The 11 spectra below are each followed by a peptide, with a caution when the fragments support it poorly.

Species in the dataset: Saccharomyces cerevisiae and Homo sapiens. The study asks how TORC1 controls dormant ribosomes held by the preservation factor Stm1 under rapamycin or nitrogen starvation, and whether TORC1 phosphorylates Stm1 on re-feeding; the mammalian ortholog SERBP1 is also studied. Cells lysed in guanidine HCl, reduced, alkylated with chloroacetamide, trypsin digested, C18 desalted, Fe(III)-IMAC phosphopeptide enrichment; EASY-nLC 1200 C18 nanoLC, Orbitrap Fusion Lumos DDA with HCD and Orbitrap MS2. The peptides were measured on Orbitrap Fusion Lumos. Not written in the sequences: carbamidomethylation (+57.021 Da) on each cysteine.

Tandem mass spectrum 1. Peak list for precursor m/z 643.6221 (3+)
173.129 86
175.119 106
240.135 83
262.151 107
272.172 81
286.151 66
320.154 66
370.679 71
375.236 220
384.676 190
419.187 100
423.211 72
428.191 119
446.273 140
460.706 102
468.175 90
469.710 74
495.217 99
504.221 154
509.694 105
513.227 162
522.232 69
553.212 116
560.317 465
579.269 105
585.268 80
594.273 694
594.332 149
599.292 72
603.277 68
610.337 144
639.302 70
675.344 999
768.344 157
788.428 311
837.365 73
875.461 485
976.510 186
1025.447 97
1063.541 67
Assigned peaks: 675.344: y6 | 875.461: y8 | 560.317: y5 | 788.428: y7 | 375.236: y3 | 384.676: b6-H3PO4 2+ | 976.510: y9 | 768.344: b6-H3PO4 | 446.273: y4 | 428.191: b7-H3PO4 2+ | 262.151: y2 | 175.119: y1 | 468.175: b7-H2O 2+ | 423.211: b3 | 639.302: b5-H3PO4 | 522.232: b9-H3PO4 2+ | 1063.541: y10 | 286.151: b2 | 320.154: b5-H3PO4 2+
Candidate: ERHFS(ph)ESTSIDNALSR
P(correct): 99%
Formula: C76H122N25O32P | Calculated monoisotopic mass: 1927.8425 Da | Error: +1.0 ppm | Backbone bonds with an ion: 12 of 15 | Stretches of unproven order: E1-R2, F4-E6

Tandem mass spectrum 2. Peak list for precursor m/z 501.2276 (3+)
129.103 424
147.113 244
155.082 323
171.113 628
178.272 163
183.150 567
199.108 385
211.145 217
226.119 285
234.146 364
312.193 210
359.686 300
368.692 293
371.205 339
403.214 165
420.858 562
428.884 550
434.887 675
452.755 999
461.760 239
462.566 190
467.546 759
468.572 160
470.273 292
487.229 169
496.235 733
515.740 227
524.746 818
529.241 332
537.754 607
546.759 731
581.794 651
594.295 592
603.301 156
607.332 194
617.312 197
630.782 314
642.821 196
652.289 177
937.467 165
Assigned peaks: 467.546: y12 3+ | 496.235: y9-H3PO4 2+ | 546.759: y10-H3PO4 2+ | 171.113: a2 | 129.103: y1-H2O | 199.108: b2 | 234.146: y2 | 371.205: y3 | 359.686: y6-H2O 2+ | 368.692: y6 2+ | 470.273: y4 | 147.113: y1 | 312.193: b3 | 607.332: y5 | 652.289: y11 2+ | 468.572: p-H3PO4 3+ | 603.301: y11-H3PO4 2+
Candidate: TPLTS(ph)ADEHVHSK
P(correct): 95%
Formula: C60H97N18O25P | Calculated monoisotopic mass: 1500.6610 Da | Error: -0.0 ppm | Backbone bonds with an ion: 9 of 12 | Stretches of unproven order: T4-D7

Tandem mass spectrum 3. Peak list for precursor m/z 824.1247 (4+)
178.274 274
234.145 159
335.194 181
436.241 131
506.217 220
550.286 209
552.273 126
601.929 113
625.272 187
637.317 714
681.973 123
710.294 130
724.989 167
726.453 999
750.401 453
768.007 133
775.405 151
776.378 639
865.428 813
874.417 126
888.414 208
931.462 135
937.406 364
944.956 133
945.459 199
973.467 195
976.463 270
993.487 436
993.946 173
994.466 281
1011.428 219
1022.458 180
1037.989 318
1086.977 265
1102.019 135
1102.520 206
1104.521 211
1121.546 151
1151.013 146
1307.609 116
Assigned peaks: 865.428: y8 | 637.317: y6 | 750.401: y7 | 993.487: y9 | 937.406: b18 2+ | 1037.989: b21-H3PO4 2+ | 976.463: y9-NH3 | 1086.977: b21 2+ | 506.217: b14 3+ | 1011.428: b10-H3PO4 | 1104.521: y10-NH3 | 550.286: y5 | 888.414: b18-H3PO4 2+ | 1102.520: b22-H3PO4 2+ M+1 | 945.459: b19-H3PO4 2+ M+1 | 973.467: b20-H3PO4 2+ | 625.272: b18 3+ | 335.194: y3 | 1022.458: b20 2+ | 993.946: b19 2+ | 724.989: b21 3+ | 234.145: y2 | 1121.546: y10 | 1151.013: b22 2+ | 1102.019: b22-H3PO4 2+ | 944.956: b19-H3PO4 2+ | 436.241: y4 | 710.294: b13 2+ | 552.273: y10-H2O 2+ | 681.973: b20 3+ | 1307.609: y12
Candidate: DSGSHSQSRS(ph)PGRPTQGALGEQQDLSNTTSK
P(correct): 40%
Other possibilities: DS(ph)GSHSQSRSPGRPTQGALGEQQDLSNTTSK (20%); DSGS(ph)HSQSRSPGRPTQGALGEQQDLSNTTSK (15%); DSGSHS(ph)QSRSPGRPTQGALGEQQDLSNTTSK (15%)

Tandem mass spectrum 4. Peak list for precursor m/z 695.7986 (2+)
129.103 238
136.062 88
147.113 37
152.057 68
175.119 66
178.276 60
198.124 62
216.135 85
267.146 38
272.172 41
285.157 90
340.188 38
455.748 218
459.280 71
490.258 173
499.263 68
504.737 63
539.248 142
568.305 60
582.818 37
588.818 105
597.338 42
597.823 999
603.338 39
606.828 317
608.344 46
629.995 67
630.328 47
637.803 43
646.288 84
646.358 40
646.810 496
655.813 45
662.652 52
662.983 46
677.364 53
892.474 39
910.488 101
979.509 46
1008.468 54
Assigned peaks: none
Candidate: no reliable match

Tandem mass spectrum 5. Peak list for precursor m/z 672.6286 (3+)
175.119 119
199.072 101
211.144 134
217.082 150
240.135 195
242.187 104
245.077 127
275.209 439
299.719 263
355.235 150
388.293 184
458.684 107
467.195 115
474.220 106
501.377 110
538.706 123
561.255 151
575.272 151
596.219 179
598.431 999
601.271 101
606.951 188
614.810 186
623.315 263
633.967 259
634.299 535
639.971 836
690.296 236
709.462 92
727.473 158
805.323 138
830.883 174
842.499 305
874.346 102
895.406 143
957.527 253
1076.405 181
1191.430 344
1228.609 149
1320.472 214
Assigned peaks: 598.431: y5 | 639.971: p-H3PO4 3+ | 275.209: y2 | 1191.430: b11-H3PO4 | 842.499: y7 | 299.719: y5 2+ | 957.527: y8 | 690.296: b6 | 1320.472: b12-H3PO4 | 240.135: b2-H2O | 614.810: y11-H3PO4 2+ | 388.293: y3 | 1076.405: b10-H3PO4 | 596.219: b11-H3PO4 2+ | 830.883: y15-H3PO4 2+ | 727.473: y6 | 561.255: b5 | 355.235: y6-H2O 2+ | 217.082: internal ES | 1228.609: y11-H3PO4 | 895.406: y16-H3PO4 2+ | 805.323: b7 | 211.144: internal PL | 245.077: internal ED | 538.706: b10-H3PO4 2+ | 501.377: y4 | 474.220: b4 | 242.187: internal IK | 874.346: b8-H3PO4 | 199.072: internal ES-H2O | 709.462: y6-H2O
Candidate: KESESEDS(ph)SDDEPLIKK
P(correct): 55%
Other possibilities: KESESEDSS(ph)DDEPLIKK (40%)

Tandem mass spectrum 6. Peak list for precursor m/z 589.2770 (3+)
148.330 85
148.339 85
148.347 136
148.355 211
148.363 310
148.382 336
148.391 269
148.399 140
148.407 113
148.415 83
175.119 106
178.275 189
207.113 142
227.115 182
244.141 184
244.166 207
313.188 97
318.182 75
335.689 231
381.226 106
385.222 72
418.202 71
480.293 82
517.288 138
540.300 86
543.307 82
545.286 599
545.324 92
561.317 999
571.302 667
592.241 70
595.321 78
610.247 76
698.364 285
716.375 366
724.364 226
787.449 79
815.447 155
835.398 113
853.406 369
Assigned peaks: 853.406: y7 | 716.375: b6-H3PO4 | 724.364: y6 | 244.166: y2 | 815.447: b7-H3PO4 | 835.398: y7-H2O | 381.226: y3 | 480.293: y4 | 595.321: y5 | 418.202: y7-H2O 2+
Candidate: ETRIS(ph)FVEEDVHPK
P(correct): 80%
Other possibilities: ET(ph)RISFVEEDVHPK (20%)

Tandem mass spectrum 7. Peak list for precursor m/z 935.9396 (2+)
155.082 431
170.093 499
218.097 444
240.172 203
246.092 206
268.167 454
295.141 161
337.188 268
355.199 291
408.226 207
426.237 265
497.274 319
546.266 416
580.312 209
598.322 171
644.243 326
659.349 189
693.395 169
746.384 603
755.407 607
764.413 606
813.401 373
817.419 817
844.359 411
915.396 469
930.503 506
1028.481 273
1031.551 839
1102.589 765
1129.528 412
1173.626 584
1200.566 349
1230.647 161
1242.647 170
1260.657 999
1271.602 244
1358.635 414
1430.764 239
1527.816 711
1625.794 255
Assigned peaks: 1260.657: y14-H3PO4 | 1031.551: y11-H3PO4 | 817.419: y9-H3PO4 | 1102.589: y12-H3PO4 | 1527.816: y17-H3PO4 | 764.413: y17-H3PO4 2+ | 746.384: y8-H3PO4 | 1173.626: y13-H3PO4 | 930.503: y10-H3PO4 | 915.396: y9 | 268.167: internal PGL | 218.097: a2 | 155.082: internal PG | 546.266: y6-H3PO4 | 1358.635: y14 | 1129.528: y11 | 844.359: y8 | 813.401: y17 2+ | 1200.566: y12 | 644.243: y6 | 497.274: internal PGLSAA | 355.199: internal PGLS | 1028.481: y10 | 426.237: internal PGLSA | 1625.794: y17 | 1271.602: y13 | 1430.764: y16-H3PO4 | 246.092: b2 | 659.349: y7-H3PO4
Candidate: NMPGLSAATLASLGGTSS(ph)R
P(correct): 40%
Other possibilities: NMPGLSAATLASLGGTS(ph)SR (40%); NMPGLSAATLASLGGT(ph)SSR (15%)

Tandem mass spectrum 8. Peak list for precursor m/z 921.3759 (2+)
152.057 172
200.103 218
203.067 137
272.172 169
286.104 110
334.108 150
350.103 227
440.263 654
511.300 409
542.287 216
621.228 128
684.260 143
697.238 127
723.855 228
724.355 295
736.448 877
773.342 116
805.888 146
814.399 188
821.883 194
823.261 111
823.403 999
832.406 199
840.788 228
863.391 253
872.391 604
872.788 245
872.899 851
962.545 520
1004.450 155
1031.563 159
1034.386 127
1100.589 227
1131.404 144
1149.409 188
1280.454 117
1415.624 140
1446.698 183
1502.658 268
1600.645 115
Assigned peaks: none
Candidate: no confident match

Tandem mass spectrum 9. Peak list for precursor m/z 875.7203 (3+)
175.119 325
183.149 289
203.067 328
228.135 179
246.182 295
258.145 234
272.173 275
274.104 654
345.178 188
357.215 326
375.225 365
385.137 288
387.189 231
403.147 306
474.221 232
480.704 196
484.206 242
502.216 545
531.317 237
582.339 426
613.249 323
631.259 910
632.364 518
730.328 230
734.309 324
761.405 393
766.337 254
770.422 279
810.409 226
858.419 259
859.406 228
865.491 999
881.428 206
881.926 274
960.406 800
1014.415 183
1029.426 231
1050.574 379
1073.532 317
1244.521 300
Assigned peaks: none
Candidate: unassigned

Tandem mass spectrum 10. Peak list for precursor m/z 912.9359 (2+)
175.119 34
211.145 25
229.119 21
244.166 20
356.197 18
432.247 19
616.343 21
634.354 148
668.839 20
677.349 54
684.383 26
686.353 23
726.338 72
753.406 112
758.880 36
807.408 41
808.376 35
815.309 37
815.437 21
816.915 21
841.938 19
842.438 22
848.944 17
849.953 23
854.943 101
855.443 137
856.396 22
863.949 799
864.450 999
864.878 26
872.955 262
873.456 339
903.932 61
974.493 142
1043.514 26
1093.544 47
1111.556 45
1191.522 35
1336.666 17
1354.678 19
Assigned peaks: none
Candidate: no peptide assigned

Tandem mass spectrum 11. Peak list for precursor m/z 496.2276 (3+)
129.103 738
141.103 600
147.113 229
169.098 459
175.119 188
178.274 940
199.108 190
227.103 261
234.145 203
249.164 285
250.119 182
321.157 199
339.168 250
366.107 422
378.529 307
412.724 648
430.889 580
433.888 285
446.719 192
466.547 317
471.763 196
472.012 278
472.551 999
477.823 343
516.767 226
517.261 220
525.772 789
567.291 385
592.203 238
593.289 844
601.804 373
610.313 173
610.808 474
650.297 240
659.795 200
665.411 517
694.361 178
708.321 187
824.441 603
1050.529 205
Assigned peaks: 472.551: y12 3+ | 525.772: y9 2+ | 129.103: y1-H2O | 412.724: y7 2+ | 824.441: y7 | 141.103: a2 | 610.808: y11-H3PO4 2+ | 169.098: b2 | 366.107: internal PST(ph) | 567.291: y10-H3PO4 2+ | 339.168: b4-H3PO4 | 592.203: internal PST(ph)PE | 147.113: y1 | 516.767: y9-H2O 2+ | 517.261: y9-NH3 2+ | 1050.529: y9 | 234.145: y2 | 659.795: y11 2+ | 708.321: y12 2+
Candidate: APST(ph)PEPNKNHSK
P(correct): 95%
Formula: C59H96N19O24P | Calculated monoisotopic mass: 1485.6613 Da | Error: -0.2 ppm | Backbone bonds with an ion: 6 of 12 | Stretches of unproven order: S3-T4, P5-E6, P7-H11